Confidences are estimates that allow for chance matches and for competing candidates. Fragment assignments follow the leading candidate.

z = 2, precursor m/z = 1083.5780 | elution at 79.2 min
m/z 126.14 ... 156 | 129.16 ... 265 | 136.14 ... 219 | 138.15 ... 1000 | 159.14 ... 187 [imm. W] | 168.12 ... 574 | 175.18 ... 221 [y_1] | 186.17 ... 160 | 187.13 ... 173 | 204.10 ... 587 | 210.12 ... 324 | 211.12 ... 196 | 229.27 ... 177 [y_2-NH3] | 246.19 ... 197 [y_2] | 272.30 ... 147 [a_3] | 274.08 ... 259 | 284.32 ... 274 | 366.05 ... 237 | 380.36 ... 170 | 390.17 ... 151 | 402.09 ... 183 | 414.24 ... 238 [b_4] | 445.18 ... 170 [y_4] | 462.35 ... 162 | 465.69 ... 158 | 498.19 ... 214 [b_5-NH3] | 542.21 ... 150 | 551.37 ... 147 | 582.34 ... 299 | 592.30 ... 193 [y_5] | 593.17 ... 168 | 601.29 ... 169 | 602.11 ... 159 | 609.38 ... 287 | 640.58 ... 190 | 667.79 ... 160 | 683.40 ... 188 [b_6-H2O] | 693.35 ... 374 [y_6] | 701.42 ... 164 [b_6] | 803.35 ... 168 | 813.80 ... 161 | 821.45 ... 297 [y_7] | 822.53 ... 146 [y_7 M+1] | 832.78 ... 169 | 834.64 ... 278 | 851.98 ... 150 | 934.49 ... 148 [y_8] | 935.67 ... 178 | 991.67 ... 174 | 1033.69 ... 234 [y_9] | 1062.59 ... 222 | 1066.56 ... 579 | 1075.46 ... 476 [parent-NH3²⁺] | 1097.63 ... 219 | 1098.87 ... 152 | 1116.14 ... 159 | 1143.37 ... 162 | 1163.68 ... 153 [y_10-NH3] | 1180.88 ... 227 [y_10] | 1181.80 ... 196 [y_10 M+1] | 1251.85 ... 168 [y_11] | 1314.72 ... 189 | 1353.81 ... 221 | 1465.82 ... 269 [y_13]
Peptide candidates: {"NQGNTWLTAFVLKTFAQAR": "near certain"}
Mods: none; Calculated monoisotopic mass: 2165.1382 Da; Error: +1.5 ppm; Neutral mass: 2165.141 Da

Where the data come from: The origin of the sample is Homo sapiens. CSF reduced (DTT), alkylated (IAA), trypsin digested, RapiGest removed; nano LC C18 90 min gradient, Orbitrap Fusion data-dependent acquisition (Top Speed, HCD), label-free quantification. Experimental condition: material: cerebrospinal fluid; time: first demyelinating attack. Protein digestion was performed with trypsin. Acquired on Orbitrap Fusion. Fragments were measured at unit resolution, so match them within 0.5 m/z.